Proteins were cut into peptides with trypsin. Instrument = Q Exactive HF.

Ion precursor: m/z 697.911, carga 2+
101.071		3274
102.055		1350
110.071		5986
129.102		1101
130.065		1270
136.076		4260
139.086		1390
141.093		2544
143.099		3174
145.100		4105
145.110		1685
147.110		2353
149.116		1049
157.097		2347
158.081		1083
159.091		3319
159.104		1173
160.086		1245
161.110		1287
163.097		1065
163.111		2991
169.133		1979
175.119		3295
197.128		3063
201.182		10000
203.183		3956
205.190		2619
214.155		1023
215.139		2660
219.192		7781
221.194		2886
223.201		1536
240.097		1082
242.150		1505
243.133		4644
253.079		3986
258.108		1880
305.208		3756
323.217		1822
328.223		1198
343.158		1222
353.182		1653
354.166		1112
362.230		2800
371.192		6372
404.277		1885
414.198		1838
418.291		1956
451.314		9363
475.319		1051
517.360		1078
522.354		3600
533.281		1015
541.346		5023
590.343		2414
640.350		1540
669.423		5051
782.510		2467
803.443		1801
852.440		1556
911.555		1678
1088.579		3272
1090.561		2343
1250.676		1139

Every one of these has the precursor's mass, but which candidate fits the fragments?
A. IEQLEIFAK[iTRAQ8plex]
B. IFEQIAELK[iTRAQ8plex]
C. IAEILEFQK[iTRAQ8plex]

Pick A, IEQLEIFAK[iTRAQ8plex]. In terms of matched b and y ions, the counts are 7 for A, 1 for B and 1 for C.

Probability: 0.99
Peak annotations: 451.31 (y1+); 371.19 (b3+); 669.42 (y3+); 243.13 (b2+); 522.35 (y2+); 101.07 (imm Q); 215.14 (a2+); 782.51 (y4+); 911.56 (y5+); 353.18 (b3-H2O+); 102.06 (imm E); 354.17 (b3-NH3+)